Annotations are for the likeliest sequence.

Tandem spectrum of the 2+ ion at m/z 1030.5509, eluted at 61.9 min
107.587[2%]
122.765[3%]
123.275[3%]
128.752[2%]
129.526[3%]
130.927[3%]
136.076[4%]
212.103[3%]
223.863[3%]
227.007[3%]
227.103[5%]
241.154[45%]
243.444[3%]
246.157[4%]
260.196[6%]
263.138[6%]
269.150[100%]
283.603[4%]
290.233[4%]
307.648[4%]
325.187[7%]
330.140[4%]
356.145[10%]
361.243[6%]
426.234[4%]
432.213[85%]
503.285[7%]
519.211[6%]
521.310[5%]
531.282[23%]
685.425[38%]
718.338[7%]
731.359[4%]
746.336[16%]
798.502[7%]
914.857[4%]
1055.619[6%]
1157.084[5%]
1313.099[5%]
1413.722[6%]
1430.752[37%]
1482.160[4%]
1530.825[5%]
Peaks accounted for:
260.196 y(2)
361.243 y(3)
685.425 y(6)
798.502 y(7)
1430.752 y(12)
269.150 b(2)
432.213 b(3)
531.282 b(4)
1413.722 y(12)-NH3
241.154 a(2)
503.285 a(4)
212.103 internal PN
227.103 internal PE
263.138 internal YV
325.187 internal NLP
356.145 internal PEE
426.234 internal PNLT
519.211 internal PEEY
746.336 internal PEEYNL
136.076 Imm-Y
Candidate peptides:
  [+26.0157]-EIYVVPEEYNLPNLTLK (confidence 0.90)
Modifications: an acetaldehyde adduct on the N-terminus
Precursor error: -0.2 ppm
Bonds covered: 8 of 16
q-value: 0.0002

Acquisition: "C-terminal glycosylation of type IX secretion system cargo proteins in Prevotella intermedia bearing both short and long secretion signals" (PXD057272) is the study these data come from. The sample is from Prevotella intermedia ATCC 25611 = DSM 20706. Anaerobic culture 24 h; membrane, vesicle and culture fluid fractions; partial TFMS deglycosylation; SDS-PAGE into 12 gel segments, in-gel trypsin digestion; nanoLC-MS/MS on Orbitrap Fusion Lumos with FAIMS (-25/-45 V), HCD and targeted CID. Experimental condition: strain: ATCC 25611; medium: brain-heart infusion and tryptic soy broth with hemin, vitamin K and cysteine; time: 24 h growth. The protease here was trypsin. Mass spectrometer used: Orbitrap Fusion Lumos.